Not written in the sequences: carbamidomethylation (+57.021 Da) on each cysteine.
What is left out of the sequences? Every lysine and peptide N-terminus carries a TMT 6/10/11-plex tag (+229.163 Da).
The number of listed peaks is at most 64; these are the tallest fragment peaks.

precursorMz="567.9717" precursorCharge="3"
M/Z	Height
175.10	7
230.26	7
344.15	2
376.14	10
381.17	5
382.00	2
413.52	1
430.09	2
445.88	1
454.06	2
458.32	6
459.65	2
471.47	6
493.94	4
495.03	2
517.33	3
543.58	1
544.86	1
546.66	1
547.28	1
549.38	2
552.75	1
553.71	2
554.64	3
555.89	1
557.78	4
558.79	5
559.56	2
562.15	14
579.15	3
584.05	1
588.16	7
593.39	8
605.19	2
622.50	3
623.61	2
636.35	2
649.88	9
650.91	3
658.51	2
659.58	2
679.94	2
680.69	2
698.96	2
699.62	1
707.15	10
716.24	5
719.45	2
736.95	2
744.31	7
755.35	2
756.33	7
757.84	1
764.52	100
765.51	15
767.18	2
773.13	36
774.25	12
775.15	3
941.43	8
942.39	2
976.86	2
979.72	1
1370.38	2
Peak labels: 175.10 (y1), 381.17 (b4²⁺), 458.32 (b2), 471.47 (y8²⁺), 493.94 (b6²⁺), 517.33 (y4), 557.78 (b7²⁺), 562.15 (precursor-H2O³⁺), 593.39 (b8²⁺), 649.88 (b9²⁺), 707.15 (b10²⁺), 716.24 (y6), 744.31 (b4-NH3), 764.52 (b11²⁺), 941.43 (y8), 942.39 (y8 13C)
Peptide call: NNFRPQQALNDR (confidence 0.99)
Theoretical neutral mass: 1700.8910 Da
Intensity explained: 54%
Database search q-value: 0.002
Protein: Receptor-type tyrosine-protein phosphatase gamma (Ptprg, Q05909)
Organism: Mus musculus
Neutral mass: 1700.893 Da
Residues whose order the peaks leave open: N1-N2, F3-R4, P5-Q6

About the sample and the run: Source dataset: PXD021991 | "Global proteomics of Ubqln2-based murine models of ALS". Species listed for the study: Homo sapiens and Mus musculus. Experimental condition: material: hippocampus; tmt channels: Ubqln2 knockout and wild type littermates mixed; method: TMT10-plex SPS-MS3, Orbitrap Fusion; fraction: 3. Protease used: trypsin. The method of fragmentation was CID. Fragment masses are of low resolution, good to about 0.5 m/z.